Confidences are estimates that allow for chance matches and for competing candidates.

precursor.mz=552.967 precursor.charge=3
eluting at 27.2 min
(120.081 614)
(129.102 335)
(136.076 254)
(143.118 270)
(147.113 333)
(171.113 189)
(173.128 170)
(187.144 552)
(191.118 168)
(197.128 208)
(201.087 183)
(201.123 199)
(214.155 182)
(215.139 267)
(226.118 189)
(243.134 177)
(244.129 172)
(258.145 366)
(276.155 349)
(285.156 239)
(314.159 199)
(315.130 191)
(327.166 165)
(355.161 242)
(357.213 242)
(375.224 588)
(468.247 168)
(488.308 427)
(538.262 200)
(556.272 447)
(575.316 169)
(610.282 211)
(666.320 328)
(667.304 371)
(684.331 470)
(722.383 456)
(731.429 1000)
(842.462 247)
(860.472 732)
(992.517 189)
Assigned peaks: 731.429 (y7), 860.472 (y8), 375.224 (y3), 684.331 (b7), 556.272 (b5), 488.308 (y4), 667.304 (b7-NH3), 258.145 (y2-H2O), 276.155 (y2), 129.102 (y1-H2O), 147.113 (y1), 666.320 (b7-H2O), 143.118 (internal GL-CO), 215.139 (internal LE-CO), 842.462 (y8-H2O), 357.213 (y3-H2O), 610.282 (b6-NH3), 538.262 (b5-H2O), 315.130 (internal AEN), 171.113 (internal GL), 226.118 (internal GSV-H2O), 201.087 (internal AE), 214.155 (a2), 243.134 (internal LE), 244.129 (internal GSV)
Potential peptides: {"QIAENAGLEGSVIVEK": "99%"}
Formula: C71H121N19O26 | Backbone bonds with an ion: 8 of 15 | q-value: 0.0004 | Protein: Chaperonin GroEL (groEL, P48212) | Position in protein: 452-467 | Species: Acetivibrio thermocellus | Order not shown by the fragments: Q1-N5, A6-G7, G10-V12

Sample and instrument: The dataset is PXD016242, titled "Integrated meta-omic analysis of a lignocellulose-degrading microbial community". Conditions of this sample: organism: SEM1b microbial consortium (Ruminiclostridium thermocellum, Coprothermobacter proteolyticus, Methanothermobacter thermautotrophicus and others); material: cells from culture; medium: spruce cellulose medium; time: 38 h. Peptides were generated by digestion with trypsin. For these measurements the instrument was Q Exactive and fragmentation was done by HCD.